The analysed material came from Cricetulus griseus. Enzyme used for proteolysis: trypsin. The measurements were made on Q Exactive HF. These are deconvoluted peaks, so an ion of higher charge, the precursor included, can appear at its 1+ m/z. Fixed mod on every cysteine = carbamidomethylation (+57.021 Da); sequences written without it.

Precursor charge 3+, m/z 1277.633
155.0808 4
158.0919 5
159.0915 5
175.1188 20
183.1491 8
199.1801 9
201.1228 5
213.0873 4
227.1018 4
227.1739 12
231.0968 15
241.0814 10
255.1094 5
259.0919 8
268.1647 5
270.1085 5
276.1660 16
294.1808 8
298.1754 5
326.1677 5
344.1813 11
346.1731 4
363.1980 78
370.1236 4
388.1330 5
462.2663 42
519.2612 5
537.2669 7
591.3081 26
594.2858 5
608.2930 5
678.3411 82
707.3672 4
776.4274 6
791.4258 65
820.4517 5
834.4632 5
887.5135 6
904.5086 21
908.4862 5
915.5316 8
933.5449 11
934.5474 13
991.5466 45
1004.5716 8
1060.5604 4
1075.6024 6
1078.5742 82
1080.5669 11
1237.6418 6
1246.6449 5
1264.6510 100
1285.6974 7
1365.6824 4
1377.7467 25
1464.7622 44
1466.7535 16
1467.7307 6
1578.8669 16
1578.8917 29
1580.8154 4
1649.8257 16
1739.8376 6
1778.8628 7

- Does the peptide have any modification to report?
  Yes, it bears deamidation on N6.

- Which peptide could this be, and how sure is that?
  LLLGPN(deam)GPAVAASSDLTSEEEEGQSLWSSILSEVSTR 0.90

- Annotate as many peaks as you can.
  [(155.0808, "internal GP"), (158.0919, "y_1-NH3"), (159.0915, "Imm-W"), (175.1188, "y_1"), (199.1801, "a_2"), (201.1228, "internal SL"), (213.0873, "internal PN(deam)"), (227.1739, "b_2"), (231.0968, "internal EE-CO"), (241.0814, "internal EE-H2O"), (259.0919, "internal EE"), (268.1647, "internal LGP"), (270.1085, "internal GPN(deam)"), (276.1660, "y_2"), (346.1731, "y_3-NH3"), (363.1980, "y_3"), (370.1236, "internal EEE-H2O"), (388.1330, "internal EEE"), (462.2663, "y_4"), (537.2669, "internal PN(deam)GPAV"), (591.3081, "y_5"), (678.3411, "y_6"), (791.4258, "y_7"), (834.4632, "b_9"), (904.5086, "y_8"), (915.5316, "b_10-H2O"), (933.5449, "b_10"), (934.5474, "b_10 iso1"), (991.5466, "y_9"), (1004.5716, "b_11"), (1060.5604, "y_10-H2O"), (1075.6024, "b_12"), (1078.5742, "y_10"), (1246.6449, "y_11-H2O"), (1264.6510, "y_11"), (1377.7467, "y_12"), (1464.7622, "y_13"), (1649.8257, "y_15"), (1778.8628, "y_16")]

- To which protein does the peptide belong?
  Dynein light intermediate chain (I79_005807, G3H656), residues 164 to 200 (shared; other genes: 2).

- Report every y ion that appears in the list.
  y1, y2, y3, y4, y5, y6, y7, y8, y9, y10, y11, y12, y13, y15 and y16.